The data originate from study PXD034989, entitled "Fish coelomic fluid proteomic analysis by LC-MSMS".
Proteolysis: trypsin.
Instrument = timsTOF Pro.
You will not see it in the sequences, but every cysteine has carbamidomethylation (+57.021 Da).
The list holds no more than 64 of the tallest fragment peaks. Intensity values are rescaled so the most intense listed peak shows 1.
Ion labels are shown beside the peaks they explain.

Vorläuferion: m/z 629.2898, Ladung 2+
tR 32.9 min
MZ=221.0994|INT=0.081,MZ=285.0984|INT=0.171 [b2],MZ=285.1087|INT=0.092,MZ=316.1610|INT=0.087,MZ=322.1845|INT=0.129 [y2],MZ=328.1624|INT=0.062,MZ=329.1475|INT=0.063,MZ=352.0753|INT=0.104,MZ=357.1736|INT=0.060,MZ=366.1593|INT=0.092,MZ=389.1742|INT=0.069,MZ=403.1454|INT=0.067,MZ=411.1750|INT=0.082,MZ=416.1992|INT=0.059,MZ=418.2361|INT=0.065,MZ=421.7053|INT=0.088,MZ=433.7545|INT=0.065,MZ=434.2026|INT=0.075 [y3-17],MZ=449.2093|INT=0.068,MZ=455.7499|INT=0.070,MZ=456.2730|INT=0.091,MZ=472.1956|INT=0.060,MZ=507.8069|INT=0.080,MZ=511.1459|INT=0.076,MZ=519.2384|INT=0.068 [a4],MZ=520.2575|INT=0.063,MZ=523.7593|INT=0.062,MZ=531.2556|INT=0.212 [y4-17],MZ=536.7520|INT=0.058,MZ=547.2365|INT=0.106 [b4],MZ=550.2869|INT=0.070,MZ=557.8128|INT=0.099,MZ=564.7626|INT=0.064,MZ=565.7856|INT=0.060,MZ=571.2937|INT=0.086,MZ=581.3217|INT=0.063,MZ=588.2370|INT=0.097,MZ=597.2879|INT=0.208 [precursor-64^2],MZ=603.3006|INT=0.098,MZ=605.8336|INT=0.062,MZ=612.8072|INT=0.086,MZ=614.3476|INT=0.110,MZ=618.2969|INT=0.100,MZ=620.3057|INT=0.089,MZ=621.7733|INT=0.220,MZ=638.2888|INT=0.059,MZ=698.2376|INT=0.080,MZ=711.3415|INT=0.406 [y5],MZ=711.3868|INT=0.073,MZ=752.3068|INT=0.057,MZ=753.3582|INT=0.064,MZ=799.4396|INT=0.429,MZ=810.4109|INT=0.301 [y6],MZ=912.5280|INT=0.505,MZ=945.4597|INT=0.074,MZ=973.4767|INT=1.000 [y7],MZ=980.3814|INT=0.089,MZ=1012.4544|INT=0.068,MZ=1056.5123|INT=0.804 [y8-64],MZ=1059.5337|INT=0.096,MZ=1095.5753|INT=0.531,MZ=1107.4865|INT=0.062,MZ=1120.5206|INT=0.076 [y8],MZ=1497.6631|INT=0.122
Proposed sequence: HM[Oxidation]YVYPEFR - firm
Mods: oxidation on M2 | Elemental formula: C59H80N14O15S | Matched intensity: 40% | Bond coverage: 5 of 8 | Precursor neutral mass: 1256.565 Da | Residues whose order the peaks leave open: Y5-E7, F8-R9